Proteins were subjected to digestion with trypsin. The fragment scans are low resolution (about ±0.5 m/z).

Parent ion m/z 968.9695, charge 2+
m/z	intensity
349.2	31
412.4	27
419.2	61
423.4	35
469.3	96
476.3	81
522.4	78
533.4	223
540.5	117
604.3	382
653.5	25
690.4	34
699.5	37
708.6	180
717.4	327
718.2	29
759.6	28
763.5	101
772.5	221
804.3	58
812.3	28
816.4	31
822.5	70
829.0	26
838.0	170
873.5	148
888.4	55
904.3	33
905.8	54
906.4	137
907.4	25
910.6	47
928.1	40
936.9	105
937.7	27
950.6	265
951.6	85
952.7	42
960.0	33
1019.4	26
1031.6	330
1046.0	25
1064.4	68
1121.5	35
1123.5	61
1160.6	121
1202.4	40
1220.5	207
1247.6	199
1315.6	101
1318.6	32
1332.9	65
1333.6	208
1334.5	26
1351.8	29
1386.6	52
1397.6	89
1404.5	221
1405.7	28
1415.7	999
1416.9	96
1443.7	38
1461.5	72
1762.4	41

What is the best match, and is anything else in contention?
- VYMQPASEGTGVIAGGPM(+15.99)R (99%)

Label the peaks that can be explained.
[(419.2, "y3"), (476.3, "y4"), (522.4, "b4"), (533.4, "y5"), (604.3, "y6"), (690.4, "b6"), (708.6, "y15 2+"), (717.4, "y7"), (763.5, "y16-H2O 2+"), (772.5, "y16 2+"), (816.4, "y8"), (829.0, "y17-H2O 2+"), (838.0, "y17 2+"), (873.5, "y9"), (888.4, "b8-H2O"), (906.4, "b8"), (907.4, "b8 iso1"), (960.0, "precursor-H2O 2+"), (1031.6, "y11"), (1064.4, "b10"), (1121.5, "b11"), (1160.6, "y12"), (1220.5, "b12"), (1247.6, "y13"), (1315.6, "b13-H2O"), (1318.6, "y14"), (1333.6, "b13"), (1334.5, "b13 iso1"), (1415.7, "y15"), (1416.9, "y15 iso1"), (1443.7, "b15-H2O")]